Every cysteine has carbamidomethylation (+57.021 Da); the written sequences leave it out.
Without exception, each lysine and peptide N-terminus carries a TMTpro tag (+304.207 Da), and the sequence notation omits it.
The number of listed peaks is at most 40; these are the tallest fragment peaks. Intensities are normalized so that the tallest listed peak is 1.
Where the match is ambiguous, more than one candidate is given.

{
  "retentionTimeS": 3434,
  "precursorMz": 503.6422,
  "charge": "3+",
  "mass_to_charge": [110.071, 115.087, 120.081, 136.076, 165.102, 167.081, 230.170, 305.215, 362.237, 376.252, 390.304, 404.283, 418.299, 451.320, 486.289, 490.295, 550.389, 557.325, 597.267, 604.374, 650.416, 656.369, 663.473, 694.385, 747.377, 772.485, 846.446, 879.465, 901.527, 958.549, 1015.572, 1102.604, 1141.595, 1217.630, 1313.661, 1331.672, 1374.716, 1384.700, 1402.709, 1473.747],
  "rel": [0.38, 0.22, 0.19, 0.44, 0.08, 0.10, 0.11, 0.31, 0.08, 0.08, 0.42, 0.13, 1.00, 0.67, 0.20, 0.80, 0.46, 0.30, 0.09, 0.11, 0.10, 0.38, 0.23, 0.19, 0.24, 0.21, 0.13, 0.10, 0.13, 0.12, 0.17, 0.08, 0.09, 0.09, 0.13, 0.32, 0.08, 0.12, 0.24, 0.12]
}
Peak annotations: [(305.215, "whole tag"), (362.237, "b1"), (451.320, "y1"), (490.295, "b2"), (550.389, "y2"), (663.473, "y3"), (747.377, "b4"), (846.446, "b5")]
Top hit: GQPCVLVK
Conf.: 99%
Other possibilities: n/a
Backbone bonds with an ion: 6 of 7
Precursor neutral mass: 1507.905 Da

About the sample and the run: The sample was obtained from Rattus norvegicus. Recorded for this sample: material: hippocampus; time: young adult (8 weeks old at start); tmt mix: ethanol gavage and water gavage rats; fraction: 10. The peptides result from digestion with trypsin. Data acquired on Q Exactive HF.